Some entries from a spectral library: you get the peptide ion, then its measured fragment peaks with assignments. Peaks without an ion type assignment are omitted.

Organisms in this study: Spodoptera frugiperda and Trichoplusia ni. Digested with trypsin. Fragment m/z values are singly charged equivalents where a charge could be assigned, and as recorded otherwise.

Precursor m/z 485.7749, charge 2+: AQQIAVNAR
[
112.087;15 immonium R-NH3
158.092;11 y(1)-NH3
172.108;12 a(2)
175.119;64 y(1)
183.076;50 b(2)-NH3
200.103;65 b(2)
311.135;11 b(3)-NH3
328.161;21 b(3)
343.172;16 y(3)-NH3
360.199;21 y(3)
459.267;28 y(4)
530.304;97 y(5)
643.388;69 y(6)
754.422;24 y(7)-NH3
771.445;100 y(7)
882.478;15 y(8)-NH3
]
Posterior probability: 99%